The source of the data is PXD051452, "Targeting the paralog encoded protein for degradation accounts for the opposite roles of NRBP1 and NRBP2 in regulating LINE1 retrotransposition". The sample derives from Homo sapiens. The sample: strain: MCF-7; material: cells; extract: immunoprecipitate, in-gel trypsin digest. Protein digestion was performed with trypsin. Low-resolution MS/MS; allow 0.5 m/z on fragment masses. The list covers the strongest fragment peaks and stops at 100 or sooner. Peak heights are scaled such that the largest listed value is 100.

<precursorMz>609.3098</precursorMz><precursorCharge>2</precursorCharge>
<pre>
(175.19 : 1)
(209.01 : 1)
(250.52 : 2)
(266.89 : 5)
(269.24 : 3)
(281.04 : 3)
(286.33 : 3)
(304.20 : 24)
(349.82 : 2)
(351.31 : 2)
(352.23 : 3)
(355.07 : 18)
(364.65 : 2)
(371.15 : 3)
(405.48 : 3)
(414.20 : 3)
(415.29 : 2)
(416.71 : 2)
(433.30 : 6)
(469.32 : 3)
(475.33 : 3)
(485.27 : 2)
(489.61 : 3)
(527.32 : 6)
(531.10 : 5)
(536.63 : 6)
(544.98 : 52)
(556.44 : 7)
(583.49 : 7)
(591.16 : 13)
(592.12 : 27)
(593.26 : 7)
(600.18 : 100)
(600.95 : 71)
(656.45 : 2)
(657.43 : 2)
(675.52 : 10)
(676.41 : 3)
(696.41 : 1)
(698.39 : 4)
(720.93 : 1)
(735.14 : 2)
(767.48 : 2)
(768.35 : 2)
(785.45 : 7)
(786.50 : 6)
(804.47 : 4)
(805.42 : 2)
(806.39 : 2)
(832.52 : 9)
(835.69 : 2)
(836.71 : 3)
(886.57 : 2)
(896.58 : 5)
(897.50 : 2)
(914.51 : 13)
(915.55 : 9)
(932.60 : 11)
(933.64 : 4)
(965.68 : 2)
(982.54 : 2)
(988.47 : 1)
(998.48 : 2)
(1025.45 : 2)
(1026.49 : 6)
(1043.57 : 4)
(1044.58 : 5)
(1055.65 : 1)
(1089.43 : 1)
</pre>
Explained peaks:
175.19 y1 +R
304.20 y2 +E
433.30 y3 +E
675.52 y5 +LE
804.47 y6 +E
932.60 y7 +K
544.98 y8++ +R
414.20 b3 +ERK
656.45 b5 +EL
785.45 b6 +E
914.51 b7 +E
1043.57 b8 +E
657.43 y5-H2O
269.24 b2-NH3
767.48 b6-H2O
896.58 b7-H2O
1026.49 b8-NH3
886.57 a7
600.18 p-H2O++
676.41 y5 isotope
805.42 y6 isotope
933.64 y7 isotope
Ranked matches:
1. ERKELEEER (99%)
Theoretical neutral mass: 1216.6048 Da; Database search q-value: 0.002; From protein: Nuclear mitotic apparatus protein 1 (NUMA1, Q14980); Residues: 753-761; Organism: Homo sapiens; Observed mass: 1216.605 Da